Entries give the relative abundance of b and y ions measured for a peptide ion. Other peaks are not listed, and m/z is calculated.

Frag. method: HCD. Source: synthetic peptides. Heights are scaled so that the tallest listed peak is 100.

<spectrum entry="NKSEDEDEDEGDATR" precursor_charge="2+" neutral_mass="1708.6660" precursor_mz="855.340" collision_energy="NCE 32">
<mz_values>175.119 243.145 276.167 330.177 347.204 519.252 574.247 648.295 763.322 798.319 892.364 1007.391 1136.434 1251.461 1363.477 1380.503 1467.535</mz_values>
<intensity_values>19 52 8 24 52 27 20 43 15 33 22 34 40 36 10 37 100</intensity_values>
<label>"y1" "b2" "y2" "b3" "y3" "y5" "b5" "y6" "y7" "y14++" "y8" "y9" "y10" "y11" "b12" "y12" "y13"</label>
</spectrum>

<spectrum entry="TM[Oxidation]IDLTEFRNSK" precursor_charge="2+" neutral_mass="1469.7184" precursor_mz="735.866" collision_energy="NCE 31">
<mz_values>147.113 234.145 249.090 348.188 362.174 477.201 497.769 504.289 555.283 590.285 611.825 651.357 685.343 780.400 881.448 994.532 1109.559 1222.643</mz_values>
<intensity_values>8 7 100 6 14 31 7 10 11 12 29 35 14 28 84 58 84 78</intensity_values>
<label>"y1" "y2" "b2" "y3" "b3" "b4" "y8++" "y4" "y9++" "b5" "y10++" "y5" "y11++" "y6" "y7" "y8" "y9" "y10"</label>
</spectrum>

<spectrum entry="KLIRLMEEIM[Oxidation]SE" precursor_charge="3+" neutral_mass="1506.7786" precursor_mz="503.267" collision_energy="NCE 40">
<mz_values>148.060 235.092 242.186 256.189 355.270 378.252 382.128 442.773 507.294 511.371 563.836 624.456 755.496 884.539 1013.581 1126.665</mz_values>
<intensity_values>100 61 11 1 3 3 2 14 64 7 19 4 6 16 66 7</intensity_values>
<label>"y1" "y2" "b2" "b4++" "b3" "b6++" "y3" "b7++" "b8++" "b4" "b9++" "b5" "b6" "b7" "b8" "b9"</label>
</spectrum>

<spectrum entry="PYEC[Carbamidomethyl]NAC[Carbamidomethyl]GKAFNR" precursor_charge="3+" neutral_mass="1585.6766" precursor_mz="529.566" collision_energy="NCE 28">
<mz_values>175.119 254.137 261.123 289.162 318.185 346.696 390.166 426.711 436.230 462.229 507.267 519.251 550.197 576.234 599.266 635.362 663.788 692.384 706.790 735.277 745.319 852.414 895.307 923.452 952.329 1037.495 1080.424 1197.525</mz_values>
<intensity_values>3 1 20 3 1 3 8 6 9 5 26 10 2 2 40 3 100 14 1 3 91 9 1 3 1 3 1 1</intensity_values>
<label>"y1" "y4++" "b2" "y2" "y5++" "y6++" "b3" "y7++" "y3" "y8++" "y4" "y9++" "b4" "b10++" "y10++" "y5" "y11++" "y6" "b12++" "b6" "y12++" "y7" "b7" "y8" "b8" "y9" "b9" "y10"</label>
</spectrum>

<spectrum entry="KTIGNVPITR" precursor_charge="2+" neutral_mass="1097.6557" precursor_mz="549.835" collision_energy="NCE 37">
<mz_values>175.119 230.150 276.167 343.234 389.251 400.255 486.303 514.298 585.372 613.367 699.415 756.436 869.520 924.551 970.568</mz_values>
<intensity_values>20 10 5 3 2 2 59 1 18 4 18 99 100 1 92</intensity_values>
<label>"y1" "b2" "y2" "b3" "y3" "b4" "y4" "b5" "y5" "b6" "y6" "y7" "y8" "b9" "y9"</label>
</spectrum>

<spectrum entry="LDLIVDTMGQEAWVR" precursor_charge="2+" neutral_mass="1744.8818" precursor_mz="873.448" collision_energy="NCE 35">
<mz_values>175.119 229.118 274.187 342.202 455.286 460.267 531.304 660.346 788.405 845.426 976.467 1077.515 1192.542 1291.610 1404.694</mz_values>
<intensity_values>100 41 10 76 10 12 16 6 8 39 19 36 59 65 12</intensity_values>
<label>"y1" "b2" "y2" "b3" "b4" "y3" "y4" "y5" "y6" "y7" "y8" "y9" "y10" "y11" "y12"</label>
</spectrum>

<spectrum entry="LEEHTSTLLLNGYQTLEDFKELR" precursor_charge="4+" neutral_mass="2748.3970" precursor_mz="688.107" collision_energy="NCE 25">
<mz_values>175.119 243.134 288.203 346.708 399.685 404.222 417.246 456.227 468.743 481.249 512.769 525.285 538.270 545.341 569.311 575.809 575.965 610.283 613.660 626.333 639.838 654.843 692.409 721.370 736.375 749.880 806.902 821.408 836.431 863.444 879.445 911.447 919.986 936.479 1024.531 1049.563 1137.615 1150.610</mz_values>
<intensity_values>2 3 5 3 2 1 1 12 1 2 24 4 8 1 11 10 9 2 5 4 19 8 4 18 1 61 100 2 5 43 2 45 12 4 37 3 4 3</intensity_values>
<label>"y1" "b2" "y2" "y5++" "b7++" "y6++" "y3" "b8++" "y7++" "y11+++" "b9++" "y8++" "y13+++" "y4" "b10++" "y9++" "y14+++" "b5" "y15+++" "b11++" "y10++" "b12++" "y5" "y11++" "b13++" "y12++" "y13++" "b21+++" "y21+++" "y14++" "y22+++" "b8" "y15++" "y7" "b9" "y8" "b10" "y9"</label>
</spectrum>

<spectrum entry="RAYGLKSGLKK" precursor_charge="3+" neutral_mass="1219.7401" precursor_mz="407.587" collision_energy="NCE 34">
<mz_values>147.113 228.146 275.208 388.724 417.235 445.313 448.230 532.345 537.825 561.314 660.440 689.409</mz_values>
<intensity_values>71 8 25 15 14 19 100 62 14 79 12 23</intensity_values>
<label>"y1" "b2" "y2" "b7++" "b8++" "y4" "b4" "y5" "b10++" "b5" "y6" "b6"</label>
</spectrum>